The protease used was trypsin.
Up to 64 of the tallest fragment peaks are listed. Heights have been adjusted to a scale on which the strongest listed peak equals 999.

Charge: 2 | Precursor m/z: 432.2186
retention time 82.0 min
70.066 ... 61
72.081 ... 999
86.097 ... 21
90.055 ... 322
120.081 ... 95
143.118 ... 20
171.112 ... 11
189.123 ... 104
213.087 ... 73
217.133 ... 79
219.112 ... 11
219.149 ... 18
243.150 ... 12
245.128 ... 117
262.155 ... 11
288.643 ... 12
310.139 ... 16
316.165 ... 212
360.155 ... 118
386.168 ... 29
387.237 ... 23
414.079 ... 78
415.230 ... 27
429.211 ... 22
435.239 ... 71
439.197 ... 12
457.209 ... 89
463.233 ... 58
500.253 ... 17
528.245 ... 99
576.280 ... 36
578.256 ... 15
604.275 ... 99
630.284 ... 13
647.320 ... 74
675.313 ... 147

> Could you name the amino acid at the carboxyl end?
Residue: alanine (A).

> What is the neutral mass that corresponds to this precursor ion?
Applying (m/z − 1.00728) × 2 yields 862.423 Da.

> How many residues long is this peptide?
Peptide length = 8 residues.

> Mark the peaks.
90.055: y1
189.123: y2
245.128: b2
360.155: b3
457.209: b4
604.275: b5
675.313: b6
171.112: y2-H2O
439.197: b4-H2O
217.133: a2
429.211: a4
576.280: a5
647.320: a6
213.087: int PD
219.112: int FA
310.139: int PDP
316.165: int PFA
415.230: int PFAV
528.245: int PDPFA
70.066: immonium P
72.081: immonium V
120.081: immonium F

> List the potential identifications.
1) FPDPFAVA | 0.99

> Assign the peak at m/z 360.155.
Peak m/z 360.155 -> b3: the first 3 residues (FPD), charge 1+.

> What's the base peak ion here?
The peak at m/z 72.081 comes from immonium V, that is, the immonium ion of valine.

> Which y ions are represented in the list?
y1 and y2.